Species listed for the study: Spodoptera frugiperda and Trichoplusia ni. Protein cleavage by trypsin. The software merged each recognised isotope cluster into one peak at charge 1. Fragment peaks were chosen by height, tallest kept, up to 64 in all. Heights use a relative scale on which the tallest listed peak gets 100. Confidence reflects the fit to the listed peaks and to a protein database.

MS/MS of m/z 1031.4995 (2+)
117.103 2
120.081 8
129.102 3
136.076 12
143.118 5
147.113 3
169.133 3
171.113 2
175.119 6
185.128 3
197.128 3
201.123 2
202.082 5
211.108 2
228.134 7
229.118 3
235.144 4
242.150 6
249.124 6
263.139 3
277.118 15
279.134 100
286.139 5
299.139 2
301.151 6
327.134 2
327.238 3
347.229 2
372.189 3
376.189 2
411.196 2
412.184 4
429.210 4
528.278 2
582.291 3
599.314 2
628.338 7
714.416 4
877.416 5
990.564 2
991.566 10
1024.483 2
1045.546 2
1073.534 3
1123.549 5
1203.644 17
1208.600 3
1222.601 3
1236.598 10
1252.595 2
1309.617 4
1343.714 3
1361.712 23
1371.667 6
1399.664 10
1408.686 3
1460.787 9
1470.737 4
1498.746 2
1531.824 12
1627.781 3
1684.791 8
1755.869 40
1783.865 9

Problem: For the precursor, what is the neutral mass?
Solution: 2060.984 Da = 2 × (m/z − 1.00728).

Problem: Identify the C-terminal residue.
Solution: Y = tyrosine.

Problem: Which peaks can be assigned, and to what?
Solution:
279.134  y2
277.118  b2
376.189  b3
877.416  b8
1073.534  b10
1236.598  b11
1399.664  b12
1498.746  b13
1627.781  b14
1684.791  b15
1783.865  b16
249.124  a2
1045.546  a10
1208.600  a11
1371.667  a12
1470.737  a13
1755.869  a16
169.133  int. PV-28
197.128  int. PV
201.123  int. EV-28
202.082  int. SN
211.108  int. EV-18
229.118  int. EV
235.144  int. VY-28
263.139  int. VY
286.139  int. VEG
299.139  int. YY-28
327.134  int. YY
120.081  immonium F
136.076  immonium Y

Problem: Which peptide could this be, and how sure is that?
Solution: FEVSSNGRPVYYVEGVPY - 99%

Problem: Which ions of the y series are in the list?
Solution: y2.

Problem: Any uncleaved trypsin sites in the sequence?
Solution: The peptide contains none.

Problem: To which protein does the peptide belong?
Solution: Cyclic GMP-AMP synthase-like receptor (LOC118261916, A0A9R0CTS3, Spodoptera frugiperda), residues 270 to 287 (shared; other genes: 1).